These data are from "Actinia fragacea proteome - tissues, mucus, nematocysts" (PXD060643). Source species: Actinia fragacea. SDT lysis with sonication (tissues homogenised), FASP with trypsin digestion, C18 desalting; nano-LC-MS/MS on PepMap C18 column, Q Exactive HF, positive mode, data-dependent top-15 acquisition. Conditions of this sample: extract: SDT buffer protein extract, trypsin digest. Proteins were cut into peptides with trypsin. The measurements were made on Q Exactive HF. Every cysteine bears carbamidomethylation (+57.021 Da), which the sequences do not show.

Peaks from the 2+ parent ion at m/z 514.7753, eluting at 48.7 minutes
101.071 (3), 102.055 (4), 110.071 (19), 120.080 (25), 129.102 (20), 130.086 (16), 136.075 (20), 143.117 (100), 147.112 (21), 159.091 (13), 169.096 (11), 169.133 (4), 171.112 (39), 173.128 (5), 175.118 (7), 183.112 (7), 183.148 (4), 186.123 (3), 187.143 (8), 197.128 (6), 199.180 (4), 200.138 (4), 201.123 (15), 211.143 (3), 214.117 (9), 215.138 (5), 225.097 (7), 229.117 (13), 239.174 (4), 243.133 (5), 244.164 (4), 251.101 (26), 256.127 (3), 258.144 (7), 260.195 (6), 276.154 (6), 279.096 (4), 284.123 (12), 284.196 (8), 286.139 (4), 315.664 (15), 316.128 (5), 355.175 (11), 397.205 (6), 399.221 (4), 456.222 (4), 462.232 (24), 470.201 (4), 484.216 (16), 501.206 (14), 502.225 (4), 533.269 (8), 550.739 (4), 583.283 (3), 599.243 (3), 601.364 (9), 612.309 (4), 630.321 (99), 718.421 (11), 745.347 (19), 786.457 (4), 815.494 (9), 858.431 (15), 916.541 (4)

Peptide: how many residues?
It has 9 residues.

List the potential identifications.
GLLDPAWEK
Certainty: very high

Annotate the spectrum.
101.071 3 ?
102.055 4 immonium E
110.071 19 ?
120.080 25 ?
129.102 20 y1-H2O+
130.086 16 y1-NH3+
136.075 20 ?
143.117 100 a2+
147.112 21 y1+
159.091 13 immonium W
169.096 11 int(PA)
169.133 4 ?
171.112 39 b2+
173.128 5 ?
175.118 7 ?
183.112 7 ?
183.148 4 ?
186.123 3 ?
187.143 8 ?
197.128 6 ?
199.180 4 ?
200.138 4 ?
201.123 15 int(LD-CO)
211.143 3 ?
214.117 9 ?
215.138 5 ?
225.097 7 ?
229.117 13 int(LD)
239.174 4 ?
243.133 5 ?
244.164 4 ?
251.101 26 ?
256.127 3 ?
258.144 7 y2-H2O+
260.195 6 ?
276.154 6 y2+
279.096 4 ?
284.123 12 int(DPA)
284.196 8 b3+
286.139 4 ?
315.664 15 y5++
316.128 5 int(WE)
355.175 11 int(PAW)
397.205 6 int(LDPA)
399.221 4 b4+
456.222 4 ?
462.232 24 y3+
470.201 4 int(DPAW)
484.216 16 int(PAWE)
501.206 14 ?
502.225 4 ?
533.269 8 y4+
550.739 4 ?
583.283 3 ?
599.243 3 ?
601.364 9 ?
612.309 4 y5-H2O+
630.321 99 y5+
718.421 11 ?
745.347 19 y6+
786.457 4 ?
815.494 9 ?
858.431 15 y7+
916.541 4 ?

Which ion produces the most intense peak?
You are looking at a2+ at m/z 143.117, which corresponds to the first 2 residues (GL), charge 1+, minus CO.

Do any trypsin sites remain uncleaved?
Missed cleavages: none.